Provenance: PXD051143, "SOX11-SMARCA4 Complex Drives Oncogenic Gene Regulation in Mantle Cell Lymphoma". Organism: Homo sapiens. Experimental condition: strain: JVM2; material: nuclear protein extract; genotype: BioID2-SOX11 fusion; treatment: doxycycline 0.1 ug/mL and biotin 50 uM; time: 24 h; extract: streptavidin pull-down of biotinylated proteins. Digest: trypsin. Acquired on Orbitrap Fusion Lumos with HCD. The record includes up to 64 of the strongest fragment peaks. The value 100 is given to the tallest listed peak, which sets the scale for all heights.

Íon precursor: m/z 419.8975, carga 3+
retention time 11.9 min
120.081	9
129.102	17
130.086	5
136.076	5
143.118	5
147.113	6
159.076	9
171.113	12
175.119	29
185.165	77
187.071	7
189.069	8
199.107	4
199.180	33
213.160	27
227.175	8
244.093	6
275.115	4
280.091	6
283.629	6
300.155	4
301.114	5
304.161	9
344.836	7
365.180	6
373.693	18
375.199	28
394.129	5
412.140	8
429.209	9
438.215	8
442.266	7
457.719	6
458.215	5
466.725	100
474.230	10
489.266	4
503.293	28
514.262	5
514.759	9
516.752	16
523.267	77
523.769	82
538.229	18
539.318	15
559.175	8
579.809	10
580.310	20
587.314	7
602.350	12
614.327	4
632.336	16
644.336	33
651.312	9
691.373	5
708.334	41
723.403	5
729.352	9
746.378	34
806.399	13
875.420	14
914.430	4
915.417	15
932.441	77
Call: VLIGENEKAER (firm, 99%)
Modified residues: none
Elemental formula: C53H92N16O19
Theoretical neutral mass: 1256.6725 Da
Precursor error: -1.4 ppm
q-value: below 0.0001
Protein match: Double-stranded RNA-specific adenosine deaminase (ADAR, P55265)
Location: 791-801
Organism: Homo sapiens
Precursor neutral mass: 1256.671 Da
Explained peaks: 143.118: int(IG-CO), 159.076: int(GE-CO), 171.113: int(IG), 175.119: y(1), 185.165: a(2), 187.071: int(GE), 199.180: int(LI-CO), 213.160: b(2), 227.175: int(LI), 244.093: int(EN), 300.155: int(IGE), 301.114: int(GEN), 304.161: y(2), 365.180: y(6)-NH3^2+, 373.693: y(6)^2+, 375.199: y(3), 429.209: y(7)-H2O^2+, 438.215: y(7)^2+, 457.719: y(8)-H2O^2+, 458.215: y(8)-NH3^2+, 466.725: y(8)^2+, 503.293: y(4), 514.262: y(9)-H2O^2+, 523.267: y(9)^2+, 523.769: y(9)^2+ 13C, 579.809: y(10)^2+, 614.327: y(5)-H2O, 632.336: y(5), 729.352: y(6)-NH3, 746.378: y(6), 875.420: y(7), 914.430: y(8)-H2O, 915.417: y(8)-NH3, 932.441: y(8)